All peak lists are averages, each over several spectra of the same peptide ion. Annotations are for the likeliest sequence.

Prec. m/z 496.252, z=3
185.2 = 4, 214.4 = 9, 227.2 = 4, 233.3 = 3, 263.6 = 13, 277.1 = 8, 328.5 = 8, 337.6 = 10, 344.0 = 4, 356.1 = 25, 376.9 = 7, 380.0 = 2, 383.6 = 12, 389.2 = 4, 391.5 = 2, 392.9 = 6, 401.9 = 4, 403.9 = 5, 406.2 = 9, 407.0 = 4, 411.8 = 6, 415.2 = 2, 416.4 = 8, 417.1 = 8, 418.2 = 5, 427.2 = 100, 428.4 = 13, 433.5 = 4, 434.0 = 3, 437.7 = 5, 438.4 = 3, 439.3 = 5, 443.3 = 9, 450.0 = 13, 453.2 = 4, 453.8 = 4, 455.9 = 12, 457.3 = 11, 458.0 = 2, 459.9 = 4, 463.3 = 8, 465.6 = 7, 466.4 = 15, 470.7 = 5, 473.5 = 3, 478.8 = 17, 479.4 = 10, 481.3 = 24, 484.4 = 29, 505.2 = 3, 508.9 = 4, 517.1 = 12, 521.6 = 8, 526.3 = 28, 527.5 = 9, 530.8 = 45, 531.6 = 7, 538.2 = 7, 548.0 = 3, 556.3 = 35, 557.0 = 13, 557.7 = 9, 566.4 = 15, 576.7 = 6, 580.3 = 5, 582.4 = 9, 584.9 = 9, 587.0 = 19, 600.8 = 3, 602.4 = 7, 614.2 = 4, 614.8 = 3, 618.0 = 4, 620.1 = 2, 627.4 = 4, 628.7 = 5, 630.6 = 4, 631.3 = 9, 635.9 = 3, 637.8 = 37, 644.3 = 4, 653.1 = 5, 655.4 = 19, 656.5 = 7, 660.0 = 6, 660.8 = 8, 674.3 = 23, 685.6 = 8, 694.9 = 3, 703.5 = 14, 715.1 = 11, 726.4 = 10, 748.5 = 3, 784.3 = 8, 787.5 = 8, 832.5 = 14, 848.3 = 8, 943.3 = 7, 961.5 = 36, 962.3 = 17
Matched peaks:
- 227.2: y2
- 356.1: y3
- 427.2: y4
- 526.3: y5
- 655.4: y6
- 328.5: y6++
- 784.3: y7
- 466.4: y8++
- 637.8: y11++
- 443.3: b4
- 556.3: b5
- 703.5: b6
- 832.5: b7
- 961.5: b8
- 481.3: b8++
- 530.8: b9++
- 566.4: b10++
- 631.3: b11++
- 185.2: a2
- 428.4: y4 iso1
- 656.5: y6 iso1
Candidates, best first: {"IVTEIFEEVAEAH": "99%"}
Mods: none | Theoretical neutral mass: 1485.7351 Da | Cleavages seen: 9 of 12 | Organism: Escherichia coli | Order not fixed by the main ion series: I1-V2, T3-E4, A12-H13

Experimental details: The sample analysed here came from Escherichia coli. Fragmented using CID. MS2 resolution: low (0.5 m/z tolerance).